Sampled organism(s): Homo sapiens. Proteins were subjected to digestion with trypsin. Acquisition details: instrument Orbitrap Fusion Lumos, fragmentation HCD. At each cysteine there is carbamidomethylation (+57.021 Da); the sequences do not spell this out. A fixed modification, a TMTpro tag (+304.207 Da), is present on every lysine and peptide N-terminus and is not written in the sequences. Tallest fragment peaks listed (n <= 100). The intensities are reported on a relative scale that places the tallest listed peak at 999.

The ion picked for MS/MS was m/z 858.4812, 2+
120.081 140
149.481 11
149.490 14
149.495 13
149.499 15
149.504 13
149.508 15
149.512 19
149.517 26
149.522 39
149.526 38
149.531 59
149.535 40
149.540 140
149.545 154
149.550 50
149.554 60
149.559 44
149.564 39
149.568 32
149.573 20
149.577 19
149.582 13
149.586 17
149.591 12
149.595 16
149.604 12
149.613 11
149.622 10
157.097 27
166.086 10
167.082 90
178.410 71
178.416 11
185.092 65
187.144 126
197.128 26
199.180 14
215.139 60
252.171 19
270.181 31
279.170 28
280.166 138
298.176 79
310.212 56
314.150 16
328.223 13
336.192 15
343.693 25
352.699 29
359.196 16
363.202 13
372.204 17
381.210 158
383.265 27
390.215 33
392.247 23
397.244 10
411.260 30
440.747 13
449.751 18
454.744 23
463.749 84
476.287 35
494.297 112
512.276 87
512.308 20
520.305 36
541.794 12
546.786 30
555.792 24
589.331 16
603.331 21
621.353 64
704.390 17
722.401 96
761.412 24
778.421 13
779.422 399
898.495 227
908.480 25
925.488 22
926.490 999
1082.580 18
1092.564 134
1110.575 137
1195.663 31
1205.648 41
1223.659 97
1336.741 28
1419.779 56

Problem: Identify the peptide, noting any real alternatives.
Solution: SQTTGFPSLITIF - 99%

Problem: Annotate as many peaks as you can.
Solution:
- 120.081: imm. F
- 157.097: int PS-CO
- 166.086: y1
- 167.082: int PS-H2O
- 185.092: int PS
- 187.144: int IT-CO
- 197.128: int IT-H2O
- 215.139: int IT
- 279.170: y2
- 280.166: int PSL-H2O
- 298.176: int PSL
- 310.212: int LIT-H2O
- 328.223: int LIT
- 392.247: b1
- 411.260: int PSLI
- 512.308: int PSLIT
- 520.305: b2
- 621.353: b3
- 704.390: b4-H2O
- 722.401: b4
- 761.412: b5-H2O
- 779.422: b5
- 898.495: a6
- 908.480: b6-H2O
- 926.490: b6
- 1082.580: a8
- 1092.564: b8-H2O
- 1110.575: b8
- 1195.663: a9
- 1205.648: b9-H2O
- 1223.659: b9
- 1336.741: b10
- 1419.779: b11-H2O

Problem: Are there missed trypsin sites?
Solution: Count: 0.

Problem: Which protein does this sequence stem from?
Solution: Protein phosphatase 3 catalytic subunit alpha (PPP3CA, Q08209), residues 294 to 306 (shared; other genes: 1).

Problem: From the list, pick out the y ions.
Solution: y1 and y2.

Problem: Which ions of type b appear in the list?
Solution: b1, b2, b3, b4, b5, b6, b8, b9 and b10.